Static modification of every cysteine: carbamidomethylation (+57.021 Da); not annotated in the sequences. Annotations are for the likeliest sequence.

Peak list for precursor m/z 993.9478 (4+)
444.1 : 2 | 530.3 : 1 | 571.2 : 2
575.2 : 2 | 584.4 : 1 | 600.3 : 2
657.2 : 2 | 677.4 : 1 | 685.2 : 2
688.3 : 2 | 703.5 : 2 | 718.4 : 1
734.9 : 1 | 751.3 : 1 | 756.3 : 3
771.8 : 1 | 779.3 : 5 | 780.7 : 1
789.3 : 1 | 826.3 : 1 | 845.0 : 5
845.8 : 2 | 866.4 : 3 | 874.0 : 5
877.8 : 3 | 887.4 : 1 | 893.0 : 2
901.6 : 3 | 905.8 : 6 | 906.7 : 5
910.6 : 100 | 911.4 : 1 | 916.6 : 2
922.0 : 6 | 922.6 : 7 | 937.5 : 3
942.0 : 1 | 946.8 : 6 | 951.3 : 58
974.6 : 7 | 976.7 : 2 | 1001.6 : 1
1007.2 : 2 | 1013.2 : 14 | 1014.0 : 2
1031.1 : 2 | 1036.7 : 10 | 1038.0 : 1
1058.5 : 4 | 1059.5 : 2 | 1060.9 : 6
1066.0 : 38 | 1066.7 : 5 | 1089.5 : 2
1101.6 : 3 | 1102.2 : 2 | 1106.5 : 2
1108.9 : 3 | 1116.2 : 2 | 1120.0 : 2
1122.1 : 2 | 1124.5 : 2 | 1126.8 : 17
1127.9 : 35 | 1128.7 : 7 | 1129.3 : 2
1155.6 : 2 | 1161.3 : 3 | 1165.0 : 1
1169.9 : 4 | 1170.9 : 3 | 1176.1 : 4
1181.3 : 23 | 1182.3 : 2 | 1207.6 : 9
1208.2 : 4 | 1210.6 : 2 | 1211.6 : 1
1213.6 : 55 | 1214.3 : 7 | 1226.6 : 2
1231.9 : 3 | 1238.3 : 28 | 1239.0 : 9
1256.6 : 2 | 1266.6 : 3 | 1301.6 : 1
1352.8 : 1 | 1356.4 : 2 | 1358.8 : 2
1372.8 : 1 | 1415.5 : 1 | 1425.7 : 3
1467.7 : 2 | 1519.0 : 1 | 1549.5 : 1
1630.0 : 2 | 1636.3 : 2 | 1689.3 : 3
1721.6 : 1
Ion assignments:
* 1169.9 = y20 2+
* 1238.3 = y21 2+ +H
* 1266.6 = y22 2+ +G
* 1425.7 = y26 2+
* 951.3 = y26 3+
* 1013.2 = y27 3+ +W
* 1036.7 = y28 3+ +A
* 1066.0 = y29 3+ +S
* 1127.9 = y30 3+ +W
* 1181.3 = y31 3+ +C
* 1213.6 = y32 3+ +P
* 779.3 = b6
* 866.4 = b7 +S
* 937.5 = b8 +A
* 1210.6 = b10 +WS
* 1208.2 = b22 2+
* 1630.0 = b29 2+
* 575.2 = b5-H2O
* 1211.6 = b10 isotope
Match: GDYPCWSAWSGSSGHHSNQLLSFRPVLCANHSDSR (near certain)
Modifications: only the fixed ones
Formula: C170H246N54O54S2
Precursor error: +0.4 ppm
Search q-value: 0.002
Protein: Beta-crystallin A2 (Cryba2, F7ET28)
Neutral mass: 3971.762 Da
Residues whose order the peaks leave open: G1-Y3, G11-S13, H16-S22, F23-A29, N30-R35

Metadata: Sample: Rattus norvegicus. Sample conditions: strain: Brown Norway; material: retina. Proteolytic enzyme: trypsin. Instrument of acquisition: LTQ Orbitrap Velos. Fragment tolerance: 0.5 m/z.